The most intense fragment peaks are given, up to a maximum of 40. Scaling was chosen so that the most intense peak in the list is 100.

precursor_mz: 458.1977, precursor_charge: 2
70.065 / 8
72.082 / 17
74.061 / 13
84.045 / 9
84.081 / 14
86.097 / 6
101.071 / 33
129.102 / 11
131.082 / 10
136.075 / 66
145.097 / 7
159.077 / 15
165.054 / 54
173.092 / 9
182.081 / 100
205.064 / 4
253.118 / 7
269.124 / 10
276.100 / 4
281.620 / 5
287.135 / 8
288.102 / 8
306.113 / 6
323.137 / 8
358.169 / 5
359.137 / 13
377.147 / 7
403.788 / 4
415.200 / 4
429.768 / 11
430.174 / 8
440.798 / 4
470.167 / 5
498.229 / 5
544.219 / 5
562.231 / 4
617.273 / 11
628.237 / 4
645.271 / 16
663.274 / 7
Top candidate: ASQAGM(+15.99)TAY
Estimated confidence: 0.70
Other contenders: ASQSGMTAY (0.30)
Observed mass: 914.381 Da
Assigned peaks (best match): 74.061 immonium T; 84.045 immonium Q-NH3; 101.071 immonium Q; 131.082 a(2); 136.075 immonium Y; 145.097 internal TA-CO; 159.077 b(2); 173.092 internal TA; 182.081 y(1); 205.064 internal GM(+15.99); 253.118 y(2); 269.124 b(3)-H2O; 276.100 internal AGM(+15.99); 287.135 b(3); 288.102 internal GM(+15.99)T-H2O; 306.113 internal GM(+15.99)T; 358.169 b(4); 377.147 internal AGM(+15.99)T; 415.200 b(5); 498.229 b(6)-CH4SO; 544.219 b(6)-H2O; 562.231 b(6); 645.271 b(7)-H2O; 663.274 b(7)

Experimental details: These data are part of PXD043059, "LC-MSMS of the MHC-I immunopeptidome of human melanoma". Derived from Homo sapiens. Sample conditions: extract: MHC class I immunoprecipitated peptides. Was there a digestion step? No, the peptides were measured without protease treatment. Run on orbitrap.